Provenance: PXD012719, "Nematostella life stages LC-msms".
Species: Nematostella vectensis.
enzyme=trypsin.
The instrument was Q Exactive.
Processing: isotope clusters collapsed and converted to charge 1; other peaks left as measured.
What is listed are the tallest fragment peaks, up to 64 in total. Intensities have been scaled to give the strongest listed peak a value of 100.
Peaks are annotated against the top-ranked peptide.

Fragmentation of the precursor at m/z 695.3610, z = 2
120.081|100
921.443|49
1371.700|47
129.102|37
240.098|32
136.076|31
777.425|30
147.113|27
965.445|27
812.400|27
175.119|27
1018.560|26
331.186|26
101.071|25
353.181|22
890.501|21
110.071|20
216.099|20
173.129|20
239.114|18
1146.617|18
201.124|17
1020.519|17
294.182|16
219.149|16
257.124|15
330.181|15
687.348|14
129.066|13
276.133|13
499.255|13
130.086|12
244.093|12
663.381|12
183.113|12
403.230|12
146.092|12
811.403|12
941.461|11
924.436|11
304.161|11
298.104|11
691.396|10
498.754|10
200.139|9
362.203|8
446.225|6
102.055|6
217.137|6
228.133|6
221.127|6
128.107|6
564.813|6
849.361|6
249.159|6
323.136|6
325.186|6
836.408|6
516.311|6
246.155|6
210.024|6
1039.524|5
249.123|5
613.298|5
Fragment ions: 147.113 (y1) | 294.182 (y2) | 691.396 (y5) | 921.443 (y7) | 1020.519 (y8) | 257.124 (b2) | 129.102 (y1-H2O) | 130.086 (y1-NH3) | 239.114 (b2-H2O) | 240.098 (b2-NH3) | 353.181 (b3-NH3) | 965.445 (b8-H2O) | 613.298 (b10-H2O^2) | 101.071 (a1) | 110.071 (imm H) | 120.081 (imm F)
Peptide: QQLVDDHFLFK - very likely
Precursor neutral mass: 1388.707 Da